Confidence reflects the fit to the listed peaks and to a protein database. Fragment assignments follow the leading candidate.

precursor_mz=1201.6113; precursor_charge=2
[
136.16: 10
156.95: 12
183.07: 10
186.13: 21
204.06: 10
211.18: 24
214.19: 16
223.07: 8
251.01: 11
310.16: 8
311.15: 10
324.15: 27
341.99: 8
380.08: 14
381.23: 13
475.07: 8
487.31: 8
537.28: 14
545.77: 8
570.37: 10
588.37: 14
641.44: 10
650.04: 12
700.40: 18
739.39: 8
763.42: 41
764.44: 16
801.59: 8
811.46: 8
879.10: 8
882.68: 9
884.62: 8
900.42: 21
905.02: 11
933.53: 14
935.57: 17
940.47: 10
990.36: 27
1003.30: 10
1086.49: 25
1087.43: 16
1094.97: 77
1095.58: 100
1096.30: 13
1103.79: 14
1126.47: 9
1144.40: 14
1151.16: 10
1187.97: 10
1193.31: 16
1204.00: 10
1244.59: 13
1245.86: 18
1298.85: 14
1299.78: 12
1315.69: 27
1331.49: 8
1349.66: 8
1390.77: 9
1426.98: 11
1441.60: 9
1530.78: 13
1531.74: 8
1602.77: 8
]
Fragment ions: y2 310.16 | y3 381.23 | y7 763.42 | y8 900.42 | y11 1244.59 | y12 1315.69 | y14 1530.78 | y17++ 933.53 | y20++ 1094.97 | b2 214.19 | b3 311.15 | b5 537.28 | b6 700.40 | a2 186.13 | Imm-Y 136.16 | y7 isotope 764.44 | y14 isotope 1531.74
Plausible peptides:
- NVPILYTASQACLQHPDVAAYK	99%
Mods: none
Chemical formula: C108H168N28O32S
Calculated mass: 2401.2100 Da
Mass error: -0.8 ppm
Share of listed intensity explained: 34%
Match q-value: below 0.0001
Neutral mass: 2401.208 Da
Stretches of unproven order: N1-V2, T7-A8, S9-Q10, C12-Q14, P16-A19, Y21-K22

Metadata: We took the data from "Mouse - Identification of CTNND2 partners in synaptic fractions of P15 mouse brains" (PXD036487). Species: Mus musculus. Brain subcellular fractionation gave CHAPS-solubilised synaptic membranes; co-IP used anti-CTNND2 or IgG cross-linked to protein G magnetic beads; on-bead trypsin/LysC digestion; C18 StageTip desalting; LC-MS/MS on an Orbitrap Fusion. Recorded for this sample: strain: Swiss; material: brain synaptic membrane fraction; time: postnatal day 15. Digest: trypsin. Note that the data were acquired on Orbitrap Fusion with HCD fragmentation. Expect fragment mass errors of up to 0.5 m/z.